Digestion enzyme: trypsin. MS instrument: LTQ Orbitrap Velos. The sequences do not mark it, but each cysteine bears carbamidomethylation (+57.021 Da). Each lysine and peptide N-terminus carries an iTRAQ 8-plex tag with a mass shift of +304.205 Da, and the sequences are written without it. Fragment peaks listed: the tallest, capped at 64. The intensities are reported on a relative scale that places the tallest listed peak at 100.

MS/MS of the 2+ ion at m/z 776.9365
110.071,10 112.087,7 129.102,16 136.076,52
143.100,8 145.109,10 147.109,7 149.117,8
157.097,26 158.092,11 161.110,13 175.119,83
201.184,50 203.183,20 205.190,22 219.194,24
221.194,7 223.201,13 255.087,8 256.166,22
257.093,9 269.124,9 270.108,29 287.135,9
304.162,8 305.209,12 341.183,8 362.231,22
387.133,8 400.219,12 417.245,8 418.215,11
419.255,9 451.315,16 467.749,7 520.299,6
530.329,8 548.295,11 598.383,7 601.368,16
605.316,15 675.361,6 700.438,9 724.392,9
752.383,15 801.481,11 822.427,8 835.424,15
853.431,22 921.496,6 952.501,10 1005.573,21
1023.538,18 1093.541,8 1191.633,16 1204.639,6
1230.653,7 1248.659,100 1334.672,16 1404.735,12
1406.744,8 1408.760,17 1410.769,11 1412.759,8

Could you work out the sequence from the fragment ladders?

The precursor at m/z 776.9365 with charge 2+ has a neutral mass of 1551.858 Da.

Reading from the C-terminal end, the y series starts at water plus a proton (19.018):
y1 175.119: +156.101 = R
y2 304.162: +129.043 = E
y3 417.245: +113.083 = L/I
y4 530.329: +113.084 = L/I
y5 601.368: +71.039 = A
y6 700.438: +99.070 = V
y7 801.481: +101.043 = T
y9 1005.573: +204.092 = a mass that would fit F + G
y? 1191.633: +186.060 = a mass that would fit W, or A + D, or E + G
Beyond the last y ion, up to the whole peptide (MH+): 361.23 = G with the terminal +304.21

b-ion ladder, read starting at the N-terminus, from a single proton (1.007):
b1 362.231: +361.224 = G with the terminal +304.21
b2 419.255: +57.024 = G
b3 548.295: +129.040 = E
b4 605.316: +57.021 = G
b5 752.383: +147.067 = F
b6 853.431: +101.048 = T
b7 952.501: +99.070 = V
b8 1023.538: +71.037 = A

We match the spectrum to GGEGFTVALLER, calculated mass 1551.856 Da. The ladders do not distinguish L from I.

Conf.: almost certain, 99%
Ions assigned: immonium R-NH3 at 112.087; y1-NH3+ at 158.092; y1+ at 175.119; y2-NH3+ at 287.135; y2+ at 304.162; b1+ at 362.231; y3-NH3+ at 400.219; y3+ at 417.245; b2+ at 419.255; a3+ at 520.299; y4+ at 530.329; b3+ at 548.295; y5+ at 601.368; b4+ at 605.316; y6+ at 700.438; a5+ at 724.392; b5+ at 752.383; y7+ at 801.481; b6-H2O+ at 835.424; b6+ at 853.431; b7+ at 952.501; y9+ at 1005.573; b8+ at 1023.538; y11+ at 1191.633